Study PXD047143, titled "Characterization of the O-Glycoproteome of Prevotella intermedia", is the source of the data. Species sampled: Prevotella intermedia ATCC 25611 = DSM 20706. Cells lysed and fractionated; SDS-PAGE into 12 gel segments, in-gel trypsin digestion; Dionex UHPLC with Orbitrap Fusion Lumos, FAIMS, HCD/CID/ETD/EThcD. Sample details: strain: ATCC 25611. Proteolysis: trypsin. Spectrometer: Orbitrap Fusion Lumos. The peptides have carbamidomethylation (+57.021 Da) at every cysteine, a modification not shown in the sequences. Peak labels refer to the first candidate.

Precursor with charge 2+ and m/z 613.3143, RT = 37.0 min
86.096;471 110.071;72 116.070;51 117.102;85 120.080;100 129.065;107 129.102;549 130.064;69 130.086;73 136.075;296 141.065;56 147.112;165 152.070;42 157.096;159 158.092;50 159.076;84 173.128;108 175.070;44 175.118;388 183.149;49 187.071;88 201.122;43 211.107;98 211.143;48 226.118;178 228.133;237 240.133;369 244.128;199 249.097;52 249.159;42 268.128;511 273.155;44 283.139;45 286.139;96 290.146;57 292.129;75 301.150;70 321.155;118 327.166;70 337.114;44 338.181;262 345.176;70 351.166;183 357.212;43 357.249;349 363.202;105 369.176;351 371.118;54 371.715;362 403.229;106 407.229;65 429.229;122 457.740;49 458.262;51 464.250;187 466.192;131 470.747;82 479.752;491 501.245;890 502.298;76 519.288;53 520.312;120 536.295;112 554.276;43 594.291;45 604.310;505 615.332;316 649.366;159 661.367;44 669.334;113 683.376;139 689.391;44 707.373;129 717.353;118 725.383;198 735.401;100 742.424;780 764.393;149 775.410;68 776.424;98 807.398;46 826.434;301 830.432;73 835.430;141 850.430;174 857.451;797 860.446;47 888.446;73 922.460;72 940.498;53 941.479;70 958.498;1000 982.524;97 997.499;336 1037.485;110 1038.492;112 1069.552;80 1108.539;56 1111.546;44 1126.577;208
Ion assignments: {"175.118": "y1 +R", "338.181": "y2 +Y", "501.245": "y3 +Y", "742.424": "y5 +KL", "371.715": "y5++", "857.451": "y6 +D", "429.229": "y6++", "958.498": "y7 +T", "479.752": "y7++", "536.295": "y8++ +L", "268.128": "b3 +GN[-17.0265]L", "369.176": "b4 +T", "725.383": "b7 +DKL", "888.446": "b8 +Y", "158.092": "y1-NH3", "321.155": "y2-NH3", "941.479": "y7-NH3", "470.747": "y7-H2O++", "351.166": "b4-H2O", "466.192": "b5-H2O", "594.291": "b6-H2O", "707.373": "b7-H2O", "240.133": "a3", "860.446": "a8", "604.310": "precursor-H2O++", "211.107": "int(N[-17.0265]L)", "244.128": "int(DK)", "327.166": "int(TDK-H2O)", "345.176": "int(TDK)", "357.212": "int(DKL)", "458.262": "int(LTDK)", "86.096": "immonium L/I", "136.075": "immonium Y"}
Proposed peptide: GN[-17.0265]LTDKLYYR, 0.75
Precursor neutral mass: 1224.614 Da